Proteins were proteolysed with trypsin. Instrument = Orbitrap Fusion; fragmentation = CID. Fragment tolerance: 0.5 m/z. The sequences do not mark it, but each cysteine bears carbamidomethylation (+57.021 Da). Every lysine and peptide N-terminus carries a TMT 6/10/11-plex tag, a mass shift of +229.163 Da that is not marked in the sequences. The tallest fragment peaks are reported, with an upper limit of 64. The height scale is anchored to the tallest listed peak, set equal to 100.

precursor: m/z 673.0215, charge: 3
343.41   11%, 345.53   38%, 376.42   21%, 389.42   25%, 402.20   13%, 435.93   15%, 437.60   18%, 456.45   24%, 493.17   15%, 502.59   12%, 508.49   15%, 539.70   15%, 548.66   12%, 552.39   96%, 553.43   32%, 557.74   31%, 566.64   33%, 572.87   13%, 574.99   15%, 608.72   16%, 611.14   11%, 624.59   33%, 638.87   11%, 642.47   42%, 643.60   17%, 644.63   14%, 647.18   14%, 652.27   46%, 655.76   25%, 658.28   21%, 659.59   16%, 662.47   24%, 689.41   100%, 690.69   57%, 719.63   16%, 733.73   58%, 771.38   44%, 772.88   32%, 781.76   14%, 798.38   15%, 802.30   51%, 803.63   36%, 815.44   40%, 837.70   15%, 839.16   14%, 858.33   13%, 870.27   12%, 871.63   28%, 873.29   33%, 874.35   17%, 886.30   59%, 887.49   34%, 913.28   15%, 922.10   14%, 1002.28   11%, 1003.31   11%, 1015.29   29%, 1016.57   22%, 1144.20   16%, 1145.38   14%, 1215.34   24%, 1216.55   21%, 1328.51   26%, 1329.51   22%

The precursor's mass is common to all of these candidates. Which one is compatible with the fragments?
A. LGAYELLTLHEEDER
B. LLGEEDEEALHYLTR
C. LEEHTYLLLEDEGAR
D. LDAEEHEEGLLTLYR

LLGEEDEEALHYLTR, candidate B.

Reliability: near certain
Ion assignments:
  437.60 y7²⁺
  508.49 b7²⁺
  552.39 y4
  553.43 y4 iso1
  566.64 y9²⁺
  572.87 b8²⁺
  608.72 b9²⁺
  642.47 b4
  643.60 b4 iso1
  655.76 b10-H2O²⁺
  689.41 y5
  733.73 b11²⁺
  771.38 b5
  781.76 y13²⁺
  802.30 y6
  837.70 y14²⁺
  858.33 a6
  871.63 b13²⁺
  873.29 y7
  874.35 y7 iso1
  886.30 b6
  887.49 b6 iso1
  922.10 b14²⁺
  1002.28 y8
  1015.29 b7
  1215.34 b9
  1328.51 b10
  1329.51 b10 iso1